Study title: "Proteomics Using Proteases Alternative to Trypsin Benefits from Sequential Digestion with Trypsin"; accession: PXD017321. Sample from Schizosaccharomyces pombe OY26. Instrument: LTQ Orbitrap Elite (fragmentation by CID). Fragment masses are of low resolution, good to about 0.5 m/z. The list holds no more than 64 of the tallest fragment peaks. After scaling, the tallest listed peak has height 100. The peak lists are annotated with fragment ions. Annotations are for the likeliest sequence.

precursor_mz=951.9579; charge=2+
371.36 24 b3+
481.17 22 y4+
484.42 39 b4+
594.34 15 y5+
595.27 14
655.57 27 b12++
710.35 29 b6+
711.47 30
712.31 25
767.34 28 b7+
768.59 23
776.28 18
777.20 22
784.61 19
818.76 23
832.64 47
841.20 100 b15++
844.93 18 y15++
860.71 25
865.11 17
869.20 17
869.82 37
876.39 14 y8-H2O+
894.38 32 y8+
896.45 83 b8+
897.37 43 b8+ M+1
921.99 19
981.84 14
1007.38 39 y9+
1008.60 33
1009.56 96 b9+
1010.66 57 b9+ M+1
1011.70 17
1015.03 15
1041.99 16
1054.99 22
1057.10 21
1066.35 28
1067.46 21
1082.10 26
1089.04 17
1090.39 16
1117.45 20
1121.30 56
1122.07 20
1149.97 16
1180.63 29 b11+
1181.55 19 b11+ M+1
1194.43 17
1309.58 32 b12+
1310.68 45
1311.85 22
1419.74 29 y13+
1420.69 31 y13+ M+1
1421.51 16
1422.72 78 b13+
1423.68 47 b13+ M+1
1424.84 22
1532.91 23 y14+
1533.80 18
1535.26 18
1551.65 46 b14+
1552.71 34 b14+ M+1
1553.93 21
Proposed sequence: DVRLPEGELGNEIEEGF, probability 99%
Modifications: none; Chemical formula: C82H127N21O31; Theoretical neutral mass: 1901.9007 Da; Share of listed intensity explained: 54%; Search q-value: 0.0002; Precursor neutral mass: 1901.901 Da; Order not fixed by the main ion series: D1-V2, P5-E6, G10-N11, G16-F17